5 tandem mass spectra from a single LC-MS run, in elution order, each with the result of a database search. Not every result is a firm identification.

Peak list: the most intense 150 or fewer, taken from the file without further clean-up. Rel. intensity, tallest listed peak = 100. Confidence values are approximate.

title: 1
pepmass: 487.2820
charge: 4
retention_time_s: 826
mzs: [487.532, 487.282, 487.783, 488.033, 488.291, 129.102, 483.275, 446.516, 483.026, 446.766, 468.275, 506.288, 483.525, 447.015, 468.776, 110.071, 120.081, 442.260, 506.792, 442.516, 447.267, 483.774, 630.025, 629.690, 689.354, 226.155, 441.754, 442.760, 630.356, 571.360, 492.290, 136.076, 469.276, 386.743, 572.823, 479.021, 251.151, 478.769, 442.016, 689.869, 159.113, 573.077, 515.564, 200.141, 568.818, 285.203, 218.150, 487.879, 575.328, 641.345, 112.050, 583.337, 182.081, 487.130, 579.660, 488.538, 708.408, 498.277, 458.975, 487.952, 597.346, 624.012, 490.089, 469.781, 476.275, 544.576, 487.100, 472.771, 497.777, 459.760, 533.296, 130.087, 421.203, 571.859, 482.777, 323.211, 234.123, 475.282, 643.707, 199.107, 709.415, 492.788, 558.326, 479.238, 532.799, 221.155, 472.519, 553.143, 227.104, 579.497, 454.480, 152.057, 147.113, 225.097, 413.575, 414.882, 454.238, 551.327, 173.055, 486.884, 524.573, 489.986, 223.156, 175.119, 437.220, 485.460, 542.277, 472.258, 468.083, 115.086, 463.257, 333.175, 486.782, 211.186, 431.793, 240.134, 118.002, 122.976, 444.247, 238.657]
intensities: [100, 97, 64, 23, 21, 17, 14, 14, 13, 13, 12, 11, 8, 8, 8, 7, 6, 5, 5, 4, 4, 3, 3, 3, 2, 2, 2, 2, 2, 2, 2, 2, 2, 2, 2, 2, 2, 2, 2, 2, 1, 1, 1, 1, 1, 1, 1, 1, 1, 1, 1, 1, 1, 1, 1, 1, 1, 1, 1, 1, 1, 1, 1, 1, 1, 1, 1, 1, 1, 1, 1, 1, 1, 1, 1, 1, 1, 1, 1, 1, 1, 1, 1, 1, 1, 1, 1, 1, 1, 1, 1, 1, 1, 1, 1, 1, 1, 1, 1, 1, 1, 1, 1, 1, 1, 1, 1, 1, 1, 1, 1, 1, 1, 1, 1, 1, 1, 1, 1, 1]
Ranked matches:
1) RKRKPSEEARKRLEY	highly likely
Monoisotopic mass: 1945.0970 Da | Taxon: Homo sapiens
Fragment assignments:
182.081: y1
708.408: y5
468.275: y7++
532.799: y8++
689.354: y11++
597.346: y14+++
285.203: b2
221.155: b3++
506.288: b8++
413.575: b10+++
459.760: y7-NH3++
497.777: b8-NH3++
533.296: b9-NH3++
482.777: precursor-H2O++++
483.026: precursor-NH3++++
487.282: precursor++++
136.076: Imm-Y
468.776: y7++ 13C
469.276: y7++ 13C2
469.781: y7++ 13C3
483.275: precursor-NH3++++ 13C
483.525: precursor-NH3++++ 13C2
483.774: precursor-NH3++++ 13C3
487.532: precursor++++ 13C
487.783: precursor++++ 13C2
488.033: precursor++++ 13C3
498.277: b8-NH3++ 13C
506.792: b8++ 13C
709.415: y5 13C

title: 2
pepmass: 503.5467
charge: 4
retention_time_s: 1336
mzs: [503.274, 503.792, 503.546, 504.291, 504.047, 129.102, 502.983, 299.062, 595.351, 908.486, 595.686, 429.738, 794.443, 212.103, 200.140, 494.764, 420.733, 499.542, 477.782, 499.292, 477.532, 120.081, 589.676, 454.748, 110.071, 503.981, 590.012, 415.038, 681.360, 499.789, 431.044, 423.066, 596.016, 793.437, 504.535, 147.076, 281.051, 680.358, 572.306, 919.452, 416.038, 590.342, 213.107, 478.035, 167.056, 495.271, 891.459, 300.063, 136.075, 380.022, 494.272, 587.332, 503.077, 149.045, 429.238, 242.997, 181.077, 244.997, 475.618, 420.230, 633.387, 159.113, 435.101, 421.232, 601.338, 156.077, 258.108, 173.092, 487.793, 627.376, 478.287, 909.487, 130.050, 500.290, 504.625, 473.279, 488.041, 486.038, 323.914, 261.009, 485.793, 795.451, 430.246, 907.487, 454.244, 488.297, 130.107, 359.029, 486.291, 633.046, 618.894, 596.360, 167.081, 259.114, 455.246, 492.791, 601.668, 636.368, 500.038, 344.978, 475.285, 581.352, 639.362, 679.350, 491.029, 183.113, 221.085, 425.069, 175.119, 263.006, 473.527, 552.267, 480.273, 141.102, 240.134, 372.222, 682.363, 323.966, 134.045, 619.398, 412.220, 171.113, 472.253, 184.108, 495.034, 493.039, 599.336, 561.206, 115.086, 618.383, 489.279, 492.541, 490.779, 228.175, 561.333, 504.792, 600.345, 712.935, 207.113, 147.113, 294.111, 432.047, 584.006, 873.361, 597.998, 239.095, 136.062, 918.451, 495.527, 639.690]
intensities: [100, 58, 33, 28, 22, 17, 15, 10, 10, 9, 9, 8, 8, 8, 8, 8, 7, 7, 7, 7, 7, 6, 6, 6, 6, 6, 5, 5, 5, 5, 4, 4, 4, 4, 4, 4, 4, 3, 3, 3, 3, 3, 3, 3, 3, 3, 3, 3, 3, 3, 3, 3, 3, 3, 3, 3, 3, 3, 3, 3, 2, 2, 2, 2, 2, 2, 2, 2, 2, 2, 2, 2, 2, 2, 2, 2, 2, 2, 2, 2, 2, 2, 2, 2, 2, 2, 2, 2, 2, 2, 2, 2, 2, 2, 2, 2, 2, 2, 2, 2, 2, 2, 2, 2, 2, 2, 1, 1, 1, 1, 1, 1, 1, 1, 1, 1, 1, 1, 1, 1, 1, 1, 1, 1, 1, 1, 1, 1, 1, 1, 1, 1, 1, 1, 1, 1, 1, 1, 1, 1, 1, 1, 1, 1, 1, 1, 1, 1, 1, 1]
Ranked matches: unassigned

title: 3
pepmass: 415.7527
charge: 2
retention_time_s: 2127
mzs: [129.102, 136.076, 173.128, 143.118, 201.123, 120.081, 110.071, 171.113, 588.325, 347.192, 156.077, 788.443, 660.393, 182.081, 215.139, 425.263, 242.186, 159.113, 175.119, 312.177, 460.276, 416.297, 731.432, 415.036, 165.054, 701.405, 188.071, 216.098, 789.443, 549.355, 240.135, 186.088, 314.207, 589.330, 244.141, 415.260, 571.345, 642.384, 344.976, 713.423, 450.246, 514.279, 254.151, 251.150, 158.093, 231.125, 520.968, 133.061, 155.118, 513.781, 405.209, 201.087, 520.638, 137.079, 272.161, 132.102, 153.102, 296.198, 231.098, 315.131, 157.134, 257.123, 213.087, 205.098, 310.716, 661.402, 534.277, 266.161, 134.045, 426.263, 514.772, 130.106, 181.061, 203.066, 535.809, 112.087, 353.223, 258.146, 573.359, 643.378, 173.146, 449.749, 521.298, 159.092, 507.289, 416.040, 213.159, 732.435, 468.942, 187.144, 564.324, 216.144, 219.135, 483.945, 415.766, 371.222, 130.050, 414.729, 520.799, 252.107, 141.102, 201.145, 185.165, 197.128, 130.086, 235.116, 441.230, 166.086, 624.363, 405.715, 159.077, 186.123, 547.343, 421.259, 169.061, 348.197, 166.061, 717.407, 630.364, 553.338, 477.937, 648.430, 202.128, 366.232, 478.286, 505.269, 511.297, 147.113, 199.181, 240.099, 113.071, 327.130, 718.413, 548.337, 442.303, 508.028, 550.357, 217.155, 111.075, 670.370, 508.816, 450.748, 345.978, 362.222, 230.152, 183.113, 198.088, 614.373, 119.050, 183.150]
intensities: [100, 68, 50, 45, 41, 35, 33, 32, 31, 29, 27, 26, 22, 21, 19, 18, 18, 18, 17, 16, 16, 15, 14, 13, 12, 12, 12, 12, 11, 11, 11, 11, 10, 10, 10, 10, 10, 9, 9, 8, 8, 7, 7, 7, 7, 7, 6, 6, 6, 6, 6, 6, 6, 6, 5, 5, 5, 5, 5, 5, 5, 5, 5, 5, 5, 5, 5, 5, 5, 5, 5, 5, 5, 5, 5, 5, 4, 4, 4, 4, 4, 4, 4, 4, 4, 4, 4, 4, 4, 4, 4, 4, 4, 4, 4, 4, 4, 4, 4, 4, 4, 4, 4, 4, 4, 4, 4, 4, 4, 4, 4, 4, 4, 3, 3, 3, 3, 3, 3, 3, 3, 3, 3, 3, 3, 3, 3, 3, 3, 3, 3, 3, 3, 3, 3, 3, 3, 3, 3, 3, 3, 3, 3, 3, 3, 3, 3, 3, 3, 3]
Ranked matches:
1) VASLLQVT	more likely than not
2) IGSIISAAV	less likely
Fragment assignments under the best match:
219.135: y2
347.192: y3
460.276: y4
573.359: y5
660.393: y6
731.432: y7
171.113: b2
258.146: b3
371.222: b4
201.123: y2-H2O
642.384: y6-H2O
643.378: y6-NH3
713.423: y7-H2O
153.102: b2-H2O
240.135: b3-H2O
353.223: b4-H2O
143.118: a2
230.152: a3
254.151: ASL-H2O internal
272.161: ASL internal
296.198: SLL-H2O internal
314.207: SLL internal
202.128: y2-H2O 13C
348.197: y3 13C
661.402: y6 13C
732.435: y7 13C

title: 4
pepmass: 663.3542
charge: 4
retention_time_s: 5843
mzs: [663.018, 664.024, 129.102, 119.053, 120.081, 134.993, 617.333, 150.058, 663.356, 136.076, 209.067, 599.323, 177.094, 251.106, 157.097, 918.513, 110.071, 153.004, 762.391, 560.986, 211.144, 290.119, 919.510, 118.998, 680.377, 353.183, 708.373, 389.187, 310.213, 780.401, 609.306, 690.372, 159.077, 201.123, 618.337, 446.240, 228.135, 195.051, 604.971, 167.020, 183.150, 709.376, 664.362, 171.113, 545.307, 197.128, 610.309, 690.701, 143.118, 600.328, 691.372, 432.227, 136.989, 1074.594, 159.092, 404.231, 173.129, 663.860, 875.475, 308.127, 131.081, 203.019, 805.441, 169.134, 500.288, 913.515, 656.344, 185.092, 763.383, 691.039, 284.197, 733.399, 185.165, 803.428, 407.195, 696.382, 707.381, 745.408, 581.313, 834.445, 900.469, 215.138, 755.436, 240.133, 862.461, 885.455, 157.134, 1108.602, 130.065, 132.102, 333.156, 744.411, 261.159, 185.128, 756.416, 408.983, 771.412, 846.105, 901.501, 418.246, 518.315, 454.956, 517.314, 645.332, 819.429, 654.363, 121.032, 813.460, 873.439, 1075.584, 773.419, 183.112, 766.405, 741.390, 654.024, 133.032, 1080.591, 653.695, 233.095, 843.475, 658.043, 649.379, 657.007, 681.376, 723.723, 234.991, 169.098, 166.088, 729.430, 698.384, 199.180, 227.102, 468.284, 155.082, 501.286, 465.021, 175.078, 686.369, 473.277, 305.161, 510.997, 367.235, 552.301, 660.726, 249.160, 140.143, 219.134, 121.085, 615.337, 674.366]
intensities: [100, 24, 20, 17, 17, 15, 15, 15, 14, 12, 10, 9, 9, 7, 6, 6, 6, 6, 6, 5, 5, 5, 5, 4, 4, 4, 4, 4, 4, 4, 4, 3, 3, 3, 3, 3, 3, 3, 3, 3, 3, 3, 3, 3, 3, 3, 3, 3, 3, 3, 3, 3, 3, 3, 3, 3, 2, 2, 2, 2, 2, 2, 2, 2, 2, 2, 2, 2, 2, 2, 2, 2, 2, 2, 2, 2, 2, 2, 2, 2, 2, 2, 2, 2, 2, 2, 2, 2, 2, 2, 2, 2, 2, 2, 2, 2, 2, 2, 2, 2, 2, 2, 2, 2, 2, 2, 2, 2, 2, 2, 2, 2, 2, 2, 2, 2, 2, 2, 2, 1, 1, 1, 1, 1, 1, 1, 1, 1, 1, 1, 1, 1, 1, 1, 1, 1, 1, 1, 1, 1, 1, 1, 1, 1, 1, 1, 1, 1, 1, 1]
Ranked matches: no peptide assigned

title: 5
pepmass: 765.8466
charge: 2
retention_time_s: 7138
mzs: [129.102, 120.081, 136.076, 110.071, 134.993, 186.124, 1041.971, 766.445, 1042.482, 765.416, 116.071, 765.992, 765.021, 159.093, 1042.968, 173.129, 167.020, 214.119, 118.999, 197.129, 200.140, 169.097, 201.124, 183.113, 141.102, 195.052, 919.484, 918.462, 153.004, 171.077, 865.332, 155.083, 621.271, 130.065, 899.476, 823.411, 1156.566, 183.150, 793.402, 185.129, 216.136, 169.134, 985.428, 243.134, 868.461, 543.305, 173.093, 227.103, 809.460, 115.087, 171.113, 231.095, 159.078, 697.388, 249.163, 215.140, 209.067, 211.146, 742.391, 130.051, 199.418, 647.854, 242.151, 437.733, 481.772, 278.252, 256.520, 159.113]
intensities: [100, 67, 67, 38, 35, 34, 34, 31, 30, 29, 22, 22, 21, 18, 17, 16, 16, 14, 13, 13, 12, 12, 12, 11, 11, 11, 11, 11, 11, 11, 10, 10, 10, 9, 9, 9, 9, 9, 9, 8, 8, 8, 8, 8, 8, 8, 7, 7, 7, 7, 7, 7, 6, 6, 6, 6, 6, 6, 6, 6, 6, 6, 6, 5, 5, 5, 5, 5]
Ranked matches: no confident match

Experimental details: Species in the dataset: Escherichia coli and Homo sapiens. Conditions of this sample: strain: A549; material: cells. Prep note: protease digestion skipped. MS/MS on Orbitrap Exploris 480, fragmentation by HCD.